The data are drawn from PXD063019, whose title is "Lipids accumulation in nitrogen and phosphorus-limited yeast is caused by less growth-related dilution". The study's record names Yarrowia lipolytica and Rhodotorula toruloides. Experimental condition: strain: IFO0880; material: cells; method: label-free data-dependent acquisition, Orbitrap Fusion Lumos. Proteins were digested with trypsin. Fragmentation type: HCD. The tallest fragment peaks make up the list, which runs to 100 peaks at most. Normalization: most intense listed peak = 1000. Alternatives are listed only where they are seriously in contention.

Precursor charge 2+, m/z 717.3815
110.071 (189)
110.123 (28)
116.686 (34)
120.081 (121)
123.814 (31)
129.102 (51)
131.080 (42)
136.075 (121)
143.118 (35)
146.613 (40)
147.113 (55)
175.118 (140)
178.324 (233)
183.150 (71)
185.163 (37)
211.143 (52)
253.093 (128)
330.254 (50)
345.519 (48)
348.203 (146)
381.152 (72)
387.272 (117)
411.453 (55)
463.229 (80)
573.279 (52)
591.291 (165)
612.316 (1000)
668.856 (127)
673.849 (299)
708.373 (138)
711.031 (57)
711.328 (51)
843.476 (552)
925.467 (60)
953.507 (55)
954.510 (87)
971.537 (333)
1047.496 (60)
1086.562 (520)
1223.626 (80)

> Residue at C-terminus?
Arginine [R].

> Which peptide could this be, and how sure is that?
PLHDQPMLDVIR, 0.99

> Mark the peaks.
- Imm-H, 110.071
- y_1, 175.118
- a_2, 183.150
- b_2, 211.143
- internal-HD, 253.093
- b_3, 348.203
- internal-HDQ, 381.152
- y_3, 387.272
- b_4, 463.229
- b_5-H2O, 573.279
- b_5, 591.291
- y_10²⁺, 612.316
- y_11²⁺, 668.856
- precursor-H2O²⁺, 708.373
- y_7, 843.476
- y_8-NH3, 954.510
- y_8, 971.537
- b_9, 1047.496
- y_9, 1086.562
- y_10, 1223.626

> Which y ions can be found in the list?
y1, y3, y7, y8, y9, y10 and y11.

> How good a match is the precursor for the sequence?
Error in ppm: -0.9 (calculated m/z 717.3821).

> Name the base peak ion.
m/z 612.316 is identified as y_10²⁺, representing the last 10 residues (HDQPMLDVIR), charge 2+.